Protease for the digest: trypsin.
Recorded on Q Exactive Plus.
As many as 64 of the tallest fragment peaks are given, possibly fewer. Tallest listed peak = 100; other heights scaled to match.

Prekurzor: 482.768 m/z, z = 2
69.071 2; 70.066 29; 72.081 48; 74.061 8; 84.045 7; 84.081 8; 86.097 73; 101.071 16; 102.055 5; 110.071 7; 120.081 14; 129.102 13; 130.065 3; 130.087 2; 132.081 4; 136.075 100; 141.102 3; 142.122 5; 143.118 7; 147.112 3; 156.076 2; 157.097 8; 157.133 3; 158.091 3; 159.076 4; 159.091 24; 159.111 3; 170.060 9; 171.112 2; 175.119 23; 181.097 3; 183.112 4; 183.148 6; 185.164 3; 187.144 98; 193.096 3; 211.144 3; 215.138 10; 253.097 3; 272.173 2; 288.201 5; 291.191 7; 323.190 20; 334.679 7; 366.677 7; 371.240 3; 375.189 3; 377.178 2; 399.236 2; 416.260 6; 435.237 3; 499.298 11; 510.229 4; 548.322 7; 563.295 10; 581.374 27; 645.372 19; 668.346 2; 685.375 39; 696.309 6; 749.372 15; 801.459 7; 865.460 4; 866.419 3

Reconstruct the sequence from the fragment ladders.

The neutral mass is 963.521 Da for the 2+ precursor at m/z 482.768.

In the y series, reading runs from the C-terminus and begins at water plus a proton (19.018):
y1 175.119: +156.101 = R
y2 288.201: +113.082 = L/I
y3 435.237: +147.036 = M(+15.99)
y4 548.322: +113.085 = L/I
y5 645.372: +97.050 = P
y7 865.460: +220.088 = a gap that could be G + Y
Step from the final y ion to the whole peptide (MH+): 99.07 = V

Combined: V[gap 220.088]PLM(+15.99)LR. These steps give only the mass of each gap. L stands for leucine or isoleucine, which have the same mass.

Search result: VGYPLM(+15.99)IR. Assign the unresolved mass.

220.088: GY, 220.085 by calculation
The whole peptide comes to 963.521 Da, against 963.521 measured.

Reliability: confident, 99%
What each peak is:
imm. P 70.066
imm. V 72.081
imm. L/I 86.097
a2 129.102
imm. Y 136.075
b2 157.097
y1-NH3 158.091
y1 175.119
int PL-CO 183.148
int PL 211.144
y2 288.201
y5-CH4SO++ 291.191
y5++ 323.190
y3-CH4SO 371.240
y3 435.237
y4 548.322
y5-CH4SO 581.374
y5 645.372
y7-CH4SO 801.459
y7 865.460